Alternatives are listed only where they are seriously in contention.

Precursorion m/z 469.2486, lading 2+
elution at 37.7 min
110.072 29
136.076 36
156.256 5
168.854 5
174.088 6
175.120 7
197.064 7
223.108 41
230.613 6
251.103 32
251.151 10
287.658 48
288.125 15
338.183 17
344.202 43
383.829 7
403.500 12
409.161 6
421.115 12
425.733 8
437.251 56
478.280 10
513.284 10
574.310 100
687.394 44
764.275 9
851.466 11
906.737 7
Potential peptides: {"SYIHVYR": "almost certain"}
Modified residues: none | Formula: C44H64N12O11 | Intensity explained: 80% | Backbone bonds with an ion: 6 of 6 | From protein: Protein kinase C and casein kinase substrate in neurons protein 1 (PACSIN1, Q9BY11) | Position in protein: 263-269 | Species: Homo sapiens | Neutral mass: 936.483 Da | Order not shown by the fragments: none
Peak identities: 574.310: y4 | 437.251: y3 | 287.658: y4^2 | 687.394: y5 | 344.202: y5^2 | 223.108: a2 | 136.076: imm(Y) | 251.103: b2 | 110.072: imm(H) | 338.183: y2 | 251.151: IH internal | 513.284: YIHV internal | 425.733: y6^2 | 175.120: y1

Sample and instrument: The sample material stems from Homo sapiens. Fragmentation | HCD.